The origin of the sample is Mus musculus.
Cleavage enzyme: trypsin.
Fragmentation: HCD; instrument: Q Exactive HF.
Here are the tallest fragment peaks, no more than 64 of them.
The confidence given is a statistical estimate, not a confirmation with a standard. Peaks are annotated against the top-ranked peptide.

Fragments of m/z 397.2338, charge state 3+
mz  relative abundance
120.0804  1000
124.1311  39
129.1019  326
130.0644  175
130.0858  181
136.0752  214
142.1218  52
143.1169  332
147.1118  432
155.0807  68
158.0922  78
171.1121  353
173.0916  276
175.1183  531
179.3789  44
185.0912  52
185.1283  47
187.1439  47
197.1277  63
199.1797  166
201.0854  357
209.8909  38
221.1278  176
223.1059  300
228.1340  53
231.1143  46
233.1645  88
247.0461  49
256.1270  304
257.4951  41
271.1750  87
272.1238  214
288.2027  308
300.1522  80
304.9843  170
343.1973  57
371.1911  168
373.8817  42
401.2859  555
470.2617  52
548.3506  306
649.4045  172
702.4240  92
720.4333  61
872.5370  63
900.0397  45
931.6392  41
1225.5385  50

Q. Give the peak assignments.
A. 175.1183 [y1]; 288.2027 [y2]; 401.2859 [y3]; 548.3506 [y4]; 649.4045 [y5]; 720.4333 [y6]; 171.1121 [b2]; 300.1522 [b3]; 371.1911 [b4]; 470.2617 [b5]; 158.0922 [y1-NH3]; 271.1750 [y2-NH3]; 702.4240 [y6-H2O]; 872.5370 [y8-H2O]; 143.1169 [a2]; 343.1973 [a4]; 155.0807 [int AT-H2O]; 173.0916 [int AT]; 201.0854 [int AE]; 272.1238 [int AEA]; 120.0804 [immonium F]

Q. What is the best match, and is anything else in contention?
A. {"VAEAVATFLIR": "99%"}

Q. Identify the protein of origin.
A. Protein phosphatase methylesterase 1 (Ppme1, Q8BVQ5), residues 359 to 369.